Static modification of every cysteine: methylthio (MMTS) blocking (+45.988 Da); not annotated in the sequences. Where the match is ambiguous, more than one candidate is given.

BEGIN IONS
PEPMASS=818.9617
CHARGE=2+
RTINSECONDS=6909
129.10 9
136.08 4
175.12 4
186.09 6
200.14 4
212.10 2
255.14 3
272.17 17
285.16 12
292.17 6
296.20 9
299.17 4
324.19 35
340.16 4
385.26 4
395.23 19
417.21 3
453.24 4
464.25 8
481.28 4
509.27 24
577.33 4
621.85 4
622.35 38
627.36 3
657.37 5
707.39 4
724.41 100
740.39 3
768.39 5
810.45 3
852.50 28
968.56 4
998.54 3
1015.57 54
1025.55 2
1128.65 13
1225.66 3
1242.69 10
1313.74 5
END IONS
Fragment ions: immonium Y at 136.08, y1 at 175.12, int AN at 186.09, int PN at 212.10, y2-NH3 at 255.14, y2 at 272.17, int VAN at 285.16, int YK at 292.17, a3 at 296.20, int ANI at 299.17, b3 at 324.19, int PNQ at 340.16, y3 at 385.26, b4 at 395.23, int PNQI at 453.24, a5 at 481.28, b5 at 509.27, y10++ at 621.85, b6 at 622.35, y5 at 627.36, y11++ at 657.37, y6 at 724.41, b7-NH3 at 768.39, precursor-NH3++ at 810.45, y7 at 852.50, y8-NH3 at 998.54, y8 at 1015.57, y9 at 1128.65, y10-NH3 at 1225.66, y10 at 1242.69, y11 at 1313.74
Top candidate: [Gln->pyro-Glu]-QLVANIYKPNQIPR - high, 99%
Formula: C75H121N21O20
Error: -0.5 ppm
Cleavages seen: 10 of 13
From protein: Arrestin-related trafficking adapter 6 (ALY1, P36117)
Residues: 620-633
Organism: Saccharomyces cerevisiae
Measured neutral mass: 1635.909 Da

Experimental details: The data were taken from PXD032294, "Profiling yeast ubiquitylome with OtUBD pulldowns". The specimen is from Saccharomyces cerevisiae. Sample conditions: material: whole cell lysate, affinity pulldown eluate; medium: YPD; time: mid-exponential phase. enzyme=trypsin. Which instrument? Q Exactive.